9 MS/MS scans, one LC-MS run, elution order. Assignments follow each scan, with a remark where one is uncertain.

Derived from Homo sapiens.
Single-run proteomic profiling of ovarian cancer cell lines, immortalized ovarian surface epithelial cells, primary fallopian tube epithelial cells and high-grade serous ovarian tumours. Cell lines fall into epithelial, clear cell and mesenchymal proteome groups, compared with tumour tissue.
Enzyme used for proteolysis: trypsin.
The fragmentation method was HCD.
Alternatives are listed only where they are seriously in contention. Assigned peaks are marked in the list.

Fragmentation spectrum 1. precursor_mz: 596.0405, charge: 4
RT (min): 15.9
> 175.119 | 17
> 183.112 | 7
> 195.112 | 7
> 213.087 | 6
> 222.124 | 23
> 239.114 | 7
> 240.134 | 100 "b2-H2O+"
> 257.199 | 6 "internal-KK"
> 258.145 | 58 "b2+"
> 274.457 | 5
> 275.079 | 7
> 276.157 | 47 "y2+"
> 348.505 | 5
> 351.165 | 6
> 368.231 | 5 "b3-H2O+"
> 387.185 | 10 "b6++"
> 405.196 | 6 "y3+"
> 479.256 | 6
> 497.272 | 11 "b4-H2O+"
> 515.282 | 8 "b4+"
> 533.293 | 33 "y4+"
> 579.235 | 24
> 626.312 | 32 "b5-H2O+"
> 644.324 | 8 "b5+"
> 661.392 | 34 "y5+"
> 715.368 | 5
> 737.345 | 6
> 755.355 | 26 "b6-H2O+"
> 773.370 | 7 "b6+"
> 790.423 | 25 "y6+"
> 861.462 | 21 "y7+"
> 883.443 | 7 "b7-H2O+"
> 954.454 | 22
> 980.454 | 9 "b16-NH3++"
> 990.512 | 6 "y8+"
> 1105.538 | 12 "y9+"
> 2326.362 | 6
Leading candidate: EKKEEEKM[+15.9949]EVDEAEKKEEK
Assignment confidence: confident, 99%
Molecular formula: C98H165N25O41S
Error: +0.6 ppm

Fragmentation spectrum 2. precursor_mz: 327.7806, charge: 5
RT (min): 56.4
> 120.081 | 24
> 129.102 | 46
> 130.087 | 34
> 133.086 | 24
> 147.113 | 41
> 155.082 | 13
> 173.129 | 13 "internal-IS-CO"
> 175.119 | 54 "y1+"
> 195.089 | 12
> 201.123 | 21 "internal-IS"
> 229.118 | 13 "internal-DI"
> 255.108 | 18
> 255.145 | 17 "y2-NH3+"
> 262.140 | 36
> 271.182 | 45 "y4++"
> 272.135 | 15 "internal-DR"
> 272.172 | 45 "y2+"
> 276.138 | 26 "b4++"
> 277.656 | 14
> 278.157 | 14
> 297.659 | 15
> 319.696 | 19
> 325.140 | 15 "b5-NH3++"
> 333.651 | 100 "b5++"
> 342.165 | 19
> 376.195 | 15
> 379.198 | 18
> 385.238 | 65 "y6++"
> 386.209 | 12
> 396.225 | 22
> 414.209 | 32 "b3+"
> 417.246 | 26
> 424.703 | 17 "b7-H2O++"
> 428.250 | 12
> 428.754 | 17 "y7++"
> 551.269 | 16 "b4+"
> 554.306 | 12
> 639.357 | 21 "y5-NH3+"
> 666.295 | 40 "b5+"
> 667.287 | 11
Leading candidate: RQEHDISLDRIPR
Assignment confidence: confident, 99%
Molecular formula: C68H115N25O22
Error: +1.1 ppm

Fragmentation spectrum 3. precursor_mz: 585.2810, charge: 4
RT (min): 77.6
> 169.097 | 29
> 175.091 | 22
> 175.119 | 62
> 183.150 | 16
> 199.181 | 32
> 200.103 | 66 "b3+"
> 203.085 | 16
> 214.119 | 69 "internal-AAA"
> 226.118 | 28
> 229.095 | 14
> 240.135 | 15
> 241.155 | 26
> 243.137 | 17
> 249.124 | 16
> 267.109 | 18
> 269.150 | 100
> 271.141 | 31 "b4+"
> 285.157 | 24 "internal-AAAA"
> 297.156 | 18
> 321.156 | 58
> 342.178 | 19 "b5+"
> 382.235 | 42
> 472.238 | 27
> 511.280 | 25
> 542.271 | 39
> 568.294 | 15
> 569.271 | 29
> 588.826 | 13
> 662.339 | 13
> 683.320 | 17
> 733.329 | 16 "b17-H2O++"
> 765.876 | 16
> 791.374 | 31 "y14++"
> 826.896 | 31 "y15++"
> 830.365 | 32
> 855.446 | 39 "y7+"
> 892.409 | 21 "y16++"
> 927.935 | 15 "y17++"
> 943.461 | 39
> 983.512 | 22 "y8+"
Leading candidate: GAAAAAAAMASETSGHQGYQGFRK
Assignment confidence: fairly confident, 90%
Molecular formula: C98H152N32O33S
Error: +1.2 ppm

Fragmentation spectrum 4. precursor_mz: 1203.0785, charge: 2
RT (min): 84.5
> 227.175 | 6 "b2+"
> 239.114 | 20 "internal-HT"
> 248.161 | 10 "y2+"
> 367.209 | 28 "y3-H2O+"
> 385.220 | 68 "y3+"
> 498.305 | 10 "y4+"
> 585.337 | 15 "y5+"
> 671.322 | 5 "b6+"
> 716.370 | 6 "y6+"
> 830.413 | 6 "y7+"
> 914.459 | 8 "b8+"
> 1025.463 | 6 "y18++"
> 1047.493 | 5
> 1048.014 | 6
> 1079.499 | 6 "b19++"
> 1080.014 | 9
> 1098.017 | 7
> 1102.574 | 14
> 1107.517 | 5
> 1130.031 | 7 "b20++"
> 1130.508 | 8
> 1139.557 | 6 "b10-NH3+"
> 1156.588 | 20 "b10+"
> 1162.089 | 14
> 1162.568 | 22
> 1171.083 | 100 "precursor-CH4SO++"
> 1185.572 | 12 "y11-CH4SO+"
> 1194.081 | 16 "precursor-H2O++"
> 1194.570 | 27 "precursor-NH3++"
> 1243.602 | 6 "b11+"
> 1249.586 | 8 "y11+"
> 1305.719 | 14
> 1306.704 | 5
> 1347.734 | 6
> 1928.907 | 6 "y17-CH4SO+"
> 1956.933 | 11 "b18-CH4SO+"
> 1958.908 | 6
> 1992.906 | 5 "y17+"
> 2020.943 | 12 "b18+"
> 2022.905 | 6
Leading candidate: LLEGEESRLESGM[+15.9949]QNMSIHTK
Assignment confidence: confident, 98%
Molecular formula: C98H165N29O37S2
Error: +2.6 ppm

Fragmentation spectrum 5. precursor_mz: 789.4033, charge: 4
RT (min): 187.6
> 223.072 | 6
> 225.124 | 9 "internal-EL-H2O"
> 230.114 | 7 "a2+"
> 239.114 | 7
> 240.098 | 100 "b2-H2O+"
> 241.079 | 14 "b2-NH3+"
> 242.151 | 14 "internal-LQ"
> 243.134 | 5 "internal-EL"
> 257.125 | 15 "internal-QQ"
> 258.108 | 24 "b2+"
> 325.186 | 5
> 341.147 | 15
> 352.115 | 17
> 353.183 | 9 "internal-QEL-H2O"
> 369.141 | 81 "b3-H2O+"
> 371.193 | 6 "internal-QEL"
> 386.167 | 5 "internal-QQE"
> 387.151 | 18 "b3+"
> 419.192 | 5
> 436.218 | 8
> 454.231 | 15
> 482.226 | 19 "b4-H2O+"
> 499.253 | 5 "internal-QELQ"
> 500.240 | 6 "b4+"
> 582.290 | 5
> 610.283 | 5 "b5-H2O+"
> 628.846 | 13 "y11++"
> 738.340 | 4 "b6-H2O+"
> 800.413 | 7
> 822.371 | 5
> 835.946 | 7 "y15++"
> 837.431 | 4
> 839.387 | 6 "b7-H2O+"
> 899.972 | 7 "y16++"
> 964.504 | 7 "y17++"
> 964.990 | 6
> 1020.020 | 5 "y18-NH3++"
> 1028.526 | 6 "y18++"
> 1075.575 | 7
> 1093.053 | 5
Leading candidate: EQELQQTLQQEQSVLDQLRGEAEAARR at M+1
Assignment confidence: leaning, 65%
Other possibilities: EQELQQTLQ[+0.9840]QEQSVLDQLRGEAEAARR (doubtful, 20%); none of these (doubtful, 15%)

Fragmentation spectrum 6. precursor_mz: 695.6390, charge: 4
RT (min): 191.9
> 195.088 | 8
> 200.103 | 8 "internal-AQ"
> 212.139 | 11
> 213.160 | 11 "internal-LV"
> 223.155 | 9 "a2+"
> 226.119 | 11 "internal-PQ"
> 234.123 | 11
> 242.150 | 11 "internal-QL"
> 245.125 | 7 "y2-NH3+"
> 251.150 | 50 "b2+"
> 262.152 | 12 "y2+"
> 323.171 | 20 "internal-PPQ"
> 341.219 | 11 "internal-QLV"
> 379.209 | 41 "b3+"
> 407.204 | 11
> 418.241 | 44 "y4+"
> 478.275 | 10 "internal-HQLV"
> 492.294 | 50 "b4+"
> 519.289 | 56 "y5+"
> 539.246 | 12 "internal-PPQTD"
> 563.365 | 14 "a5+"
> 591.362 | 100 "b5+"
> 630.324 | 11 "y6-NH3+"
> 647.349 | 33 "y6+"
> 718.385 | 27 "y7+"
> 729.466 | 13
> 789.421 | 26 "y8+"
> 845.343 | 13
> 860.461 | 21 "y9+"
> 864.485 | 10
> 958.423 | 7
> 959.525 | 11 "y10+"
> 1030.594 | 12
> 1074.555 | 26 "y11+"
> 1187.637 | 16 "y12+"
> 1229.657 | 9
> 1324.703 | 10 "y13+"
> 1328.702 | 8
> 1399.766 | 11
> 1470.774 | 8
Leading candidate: LHQLVPPQTDVLLHIDVAAAQTGVSR at M+1
Assignment confidence: fairly confident, 90%
Molecular formula: C123H204N36O37

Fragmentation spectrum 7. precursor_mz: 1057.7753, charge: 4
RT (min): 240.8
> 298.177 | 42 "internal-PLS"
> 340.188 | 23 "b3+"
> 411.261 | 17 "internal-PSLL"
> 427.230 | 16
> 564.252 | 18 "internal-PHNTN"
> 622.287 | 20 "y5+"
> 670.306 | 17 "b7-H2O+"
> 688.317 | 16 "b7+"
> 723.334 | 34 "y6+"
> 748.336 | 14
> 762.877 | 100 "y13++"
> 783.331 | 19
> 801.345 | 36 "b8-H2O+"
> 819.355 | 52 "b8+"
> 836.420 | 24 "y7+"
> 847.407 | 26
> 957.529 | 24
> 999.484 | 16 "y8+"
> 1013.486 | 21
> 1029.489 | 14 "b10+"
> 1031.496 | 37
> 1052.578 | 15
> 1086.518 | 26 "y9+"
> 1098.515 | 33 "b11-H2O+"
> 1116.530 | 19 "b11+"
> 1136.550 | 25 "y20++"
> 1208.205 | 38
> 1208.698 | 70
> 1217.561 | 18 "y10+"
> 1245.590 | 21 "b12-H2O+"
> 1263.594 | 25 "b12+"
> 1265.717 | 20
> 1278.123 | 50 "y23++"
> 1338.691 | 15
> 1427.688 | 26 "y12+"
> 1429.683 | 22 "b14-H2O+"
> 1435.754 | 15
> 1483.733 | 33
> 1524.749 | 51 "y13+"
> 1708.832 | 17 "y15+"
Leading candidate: PLESSSSMPLSFPSLLPSVPHNTNPSPPLMSYITSQEMK
Assignment confidence: fairly confident, 90%
Molecular formula: C187H295N45O60S3
Error: +3.4 ppm

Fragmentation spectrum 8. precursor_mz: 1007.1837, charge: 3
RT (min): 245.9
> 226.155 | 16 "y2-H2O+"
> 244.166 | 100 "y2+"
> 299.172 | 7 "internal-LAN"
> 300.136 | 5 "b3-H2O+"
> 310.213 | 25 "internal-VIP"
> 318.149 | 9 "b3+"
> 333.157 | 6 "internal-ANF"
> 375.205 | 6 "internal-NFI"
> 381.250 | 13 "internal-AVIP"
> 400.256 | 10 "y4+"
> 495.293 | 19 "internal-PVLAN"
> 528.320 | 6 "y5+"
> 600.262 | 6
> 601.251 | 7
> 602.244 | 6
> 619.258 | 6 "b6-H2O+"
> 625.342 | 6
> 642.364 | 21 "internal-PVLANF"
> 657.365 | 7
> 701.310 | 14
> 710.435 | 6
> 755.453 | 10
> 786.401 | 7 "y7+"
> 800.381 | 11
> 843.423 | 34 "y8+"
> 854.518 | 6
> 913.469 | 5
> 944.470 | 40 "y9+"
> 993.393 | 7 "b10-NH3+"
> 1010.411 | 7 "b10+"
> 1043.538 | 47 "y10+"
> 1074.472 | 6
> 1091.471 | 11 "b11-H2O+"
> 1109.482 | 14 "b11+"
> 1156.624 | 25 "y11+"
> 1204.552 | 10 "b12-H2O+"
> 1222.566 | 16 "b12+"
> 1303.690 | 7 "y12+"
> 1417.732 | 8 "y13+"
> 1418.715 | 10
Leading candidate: MSVSMTMNGAVIPVLANFIVTGEEQGVPK
Assignment confidence: confident, 99%
Molecular formula: C132H219N33O41S3
Error: +2.1 ppm

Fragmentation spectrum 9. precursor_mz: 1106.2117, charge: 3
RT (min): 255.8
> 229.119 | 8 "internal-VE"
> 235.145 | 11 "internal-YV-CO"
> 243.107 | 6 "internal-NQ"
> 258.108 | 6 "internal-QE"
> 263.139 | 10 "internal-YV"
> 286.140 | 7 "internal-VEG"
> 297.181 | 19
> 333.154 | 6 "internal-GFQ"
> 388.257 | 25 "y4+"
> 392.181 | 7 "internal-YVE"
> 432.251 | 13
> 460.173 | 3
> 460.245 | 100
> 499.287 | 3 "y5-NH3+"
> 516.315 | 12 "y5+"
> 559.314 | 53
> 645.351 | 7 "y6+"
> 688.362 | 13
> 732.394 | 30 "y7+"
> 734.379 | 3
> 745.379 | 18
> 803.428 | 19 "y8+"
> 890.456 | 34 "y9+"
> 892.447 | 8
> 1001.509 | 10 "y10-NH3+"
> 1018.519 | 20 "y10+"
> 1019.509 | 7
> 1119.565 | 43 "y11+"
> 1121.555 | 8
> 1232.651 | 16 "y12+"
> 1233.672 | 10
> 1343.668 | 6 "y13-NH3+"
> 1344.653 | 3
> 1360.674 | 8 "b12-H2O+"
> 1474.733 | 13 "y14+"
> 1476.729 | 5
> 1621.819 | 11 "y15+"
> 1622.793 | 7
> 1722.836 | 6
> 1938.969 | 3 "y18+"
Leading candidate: LLAYVEGFQEDLN[+0.9840]TTFNQLTQSASEQGLAK
Assignment confidence: leaning, 65%
Other possibilities: LLAYVEGFQ[+0.9840]EDLNTTFNQLTQSASEQGLAK (doubtful, 15%); none of these (doubtful, 20%)